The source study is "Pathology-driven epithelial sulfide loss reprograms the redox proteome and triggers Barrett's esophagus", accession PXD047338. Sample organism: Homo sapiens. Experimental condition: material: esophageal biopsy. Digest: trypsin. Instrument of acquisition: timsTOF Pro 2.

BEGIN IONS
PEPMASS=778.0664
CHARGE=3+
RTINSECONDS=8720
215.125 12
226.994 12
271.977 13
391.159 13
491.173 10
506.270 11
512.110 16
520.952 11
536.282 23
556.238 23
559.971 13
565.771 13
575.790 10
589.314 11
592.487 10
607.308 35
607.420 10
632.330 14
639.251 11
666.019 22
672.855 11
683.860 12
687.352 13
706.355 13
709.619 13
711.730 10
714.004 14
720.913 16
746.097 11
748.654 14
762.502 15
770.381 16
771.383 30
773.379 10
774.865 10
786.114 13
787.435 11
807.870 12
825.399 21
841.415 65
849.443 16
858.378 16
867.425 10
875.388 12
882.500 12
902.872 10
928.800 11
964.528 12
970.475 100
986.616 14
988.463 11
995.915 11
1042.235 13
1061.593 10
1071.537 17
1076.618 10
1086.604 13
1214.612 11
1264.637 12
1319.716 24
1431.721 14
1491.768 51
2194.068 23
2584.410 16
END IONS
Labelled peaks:
536.28,y4+
589.31,y5-H2O+
632.33,b11++
672.86,b12-H2O++
770.38,y6+
841.42,y7+
849.44,b7+
1061.59,b9+
1491.77,b13+
Proposed peptide: FKPFTVEIVDSVEAYATM[Oxidation]LR
Chance of being right: 90%
PTMs: oxidation on M18; Monoisotopic mass: 2331.1821 Da; Precursor mass error: -2.0 ppm; Bonds covered: 6 of 19; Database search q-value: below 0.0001; Source protein: Phosphoglucomutase-1 (PGM1, P36871); Protein positions: 181-200; Protein's organism: Homo sapiens